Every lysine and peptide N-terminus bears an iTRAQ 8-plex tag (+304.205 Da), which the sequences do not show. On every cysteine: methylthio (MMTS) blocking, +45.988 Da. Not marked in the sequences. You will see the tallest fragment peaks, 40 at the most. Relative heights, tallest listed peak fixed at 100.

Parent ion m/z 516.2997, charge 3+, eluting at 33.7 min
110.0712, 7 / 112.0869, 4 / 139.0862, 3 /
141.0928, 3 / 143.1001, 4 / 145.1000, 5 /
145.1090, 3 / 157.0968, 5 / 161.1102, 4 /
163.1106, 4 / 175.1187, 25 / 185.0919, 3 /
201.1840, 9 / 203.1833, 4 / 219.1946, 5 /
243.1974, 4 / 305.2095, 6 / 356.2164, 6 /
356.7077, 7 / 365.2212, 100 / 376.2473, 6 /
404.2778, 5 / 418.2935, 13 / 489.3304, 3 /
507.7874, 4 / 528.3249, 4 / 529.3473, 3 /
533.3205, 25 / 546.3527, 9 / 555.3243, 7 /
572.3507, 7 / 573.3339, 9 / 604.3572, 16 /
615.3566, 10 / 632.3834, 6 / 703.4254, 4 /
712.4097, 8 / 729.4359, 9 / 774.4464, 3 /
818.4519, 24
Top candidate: IDAVDPSTIRR, firm
PTMs: only the fixed ones | Precursor error: -0.6 ppm | Intensity explained: 75%
Explained peaks:
| m/z | ion |
|---|---|
| 112.0869 | immonium R-17 |
| 157.0968 | internal PS-28 |
| 175.1187 | y1 |
| 185.0919 | internal PS |
| 305.2095 | tag ion |
| 356.2164 | y6-18^2+ |
| 356.7077 | y6-17^2+ |
| 365.2212 | y6^2+ |
| 418.2935 | b1 |
| 507.7874 | y9^2+ |
| 528.3249 | y4-17 |
| 533.3205 | b2 |
| 555.3243 | internal PSTIR |
| 604.3572 | b3 |
| 615.3566 | y5-17 |
| 632.3834 | y5 |
| 703.4254 | b4 |
| 712.4097 | y6-17 |
| 729.4359 | y6 |
| 818.4519 | b5 |

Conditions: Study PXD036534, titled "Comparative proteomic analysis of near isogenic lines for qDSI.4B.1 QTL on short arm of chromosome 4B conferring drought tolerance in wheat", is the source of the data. The sample under study is from Triticum aestivum. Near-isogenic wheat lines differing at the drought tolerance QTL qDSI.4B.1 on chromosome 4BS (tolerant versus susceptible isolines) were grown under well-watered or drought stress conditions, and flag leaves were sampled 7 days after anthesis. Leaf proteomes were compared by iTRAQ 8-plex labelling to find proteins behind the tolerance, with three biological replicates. The sample: strain: near-isogenic line pair qDSI.4B.1-8; material: flag leaf; time: 7 days after anthesis; fraction: 8. Protease: trypsin. Note that the instrument was Q Exactive HF.